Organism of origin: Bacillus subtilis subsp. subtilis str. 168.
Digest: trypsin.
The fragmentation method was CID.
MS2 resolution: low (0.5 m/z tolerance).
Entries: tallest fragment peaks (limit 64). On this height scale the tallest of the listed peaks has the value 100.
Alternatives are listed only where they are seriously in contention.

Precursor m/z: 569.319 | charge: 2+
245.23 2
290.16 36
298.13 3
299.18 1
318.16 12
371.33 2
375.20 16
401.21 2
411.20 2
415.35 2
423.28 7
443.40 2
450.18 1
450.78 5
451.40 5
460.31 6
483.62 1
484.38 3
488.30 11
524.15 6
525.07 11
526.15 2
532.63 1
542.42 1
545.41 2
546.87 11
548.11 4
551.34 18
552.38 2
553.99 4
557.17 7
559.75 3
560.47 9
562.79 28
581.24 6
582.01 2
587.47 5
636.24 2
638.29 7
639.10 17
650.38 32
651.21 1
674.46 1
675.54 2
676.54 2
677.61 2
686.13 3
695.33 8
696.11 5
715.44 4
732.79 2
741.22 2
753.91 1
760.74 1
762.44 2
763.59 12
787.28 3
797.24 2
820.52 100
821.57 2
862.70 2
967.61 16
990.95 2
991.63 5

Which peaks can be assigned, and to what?
- y(7), 820.52
- a(2), 290.16
- y(5), 650.38
- y(4), 551.34
- y(8), 967.61
- b(3), 375.20
- y(6), 763.59
- b(2), 318.16
- b(4), 488.30
- prec-H2O^2, 560.47
- y(3), 423.28
- a(4), 460.31
- b(5), 587.47
- b(8), 991.63
- b(6), 715.44
- y(8)^2, 484.38
- y(4)+i, 552.38
- y(7)+i, 821.57
- y(5)+i, 651.21

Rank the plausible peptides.
[Carbamidomethyl]-LFGIVQFEK 0.85

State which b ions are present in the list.
b2, b3, b4, b5, b6 and b8.

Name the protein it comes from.
Carbamoyl phosphate synthase pyrimidine-specific large chain (pyrAB, P25994), residues 462 to 470.